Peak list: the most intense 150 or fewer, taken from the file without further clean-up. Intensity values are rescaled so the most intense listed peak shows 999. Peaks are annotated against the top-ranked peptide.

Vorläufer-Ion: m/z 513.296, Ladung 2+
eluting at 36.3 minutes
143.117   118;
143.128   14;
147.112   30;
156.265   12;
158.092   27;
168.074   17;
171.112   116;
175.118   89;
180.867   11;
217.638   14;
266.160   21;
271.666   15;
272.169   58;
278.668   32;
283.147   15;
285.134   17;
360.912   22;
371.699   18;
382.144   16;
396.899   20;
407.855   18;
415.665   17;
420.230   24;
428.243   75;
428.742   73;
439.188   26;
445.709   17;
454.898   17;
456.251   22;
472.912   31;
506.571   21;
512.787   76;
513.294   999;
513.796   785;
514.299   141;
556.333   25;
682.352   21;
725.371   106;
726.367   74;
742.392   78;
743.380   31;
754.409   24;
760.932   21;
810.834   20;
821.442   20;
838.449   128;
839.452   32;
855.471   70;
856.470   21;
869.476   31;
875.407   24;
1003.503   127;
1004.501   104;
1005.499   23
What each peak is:
m/z 513.294: p++
m/z 513.796: p++ iso1
m/z 514.299: p++ iso2
m/z 838.449: y7-NH3
m/z 143.117: a2
m/z 171.112: b2
m/z 725.371: y6-NH3
m/z 175.118: y1
m/z 742.392: y6
m/z 428.243: y7++
m/z 726.367: y6-NH3 iso1
m/z 428.742: y7++ iso1
m/z 855.471: y7
m/z 272.169: y2
m/z 839.452: y7-NH3 iso1
m/z 278.668: y4++
m/z 158.092: y1-NH3
m/z 556.333: y4
m/z 754.409: b7
m/z 856.470: y7 iso1
m/z 371.699: y6++
Shortlist:
  AVLGEQRPR: 0.95
Formula: C43H76N16O13; Share of listed intensity explained: 77%; Bond coverage: 5 of 8; Neutral mass: 1024.577 Da; Stretches of unproven order: A1-V2, G4-E5, Q6-R7

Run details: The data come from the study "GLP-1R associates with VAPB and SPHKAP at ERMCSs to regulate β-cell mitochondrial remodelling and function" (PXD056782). Taxonomy: Rattus norvegicus. Enzymatic digestion was performed using trypsin. The fragmentation method was HCD, and the measurements were made on Q Exactive.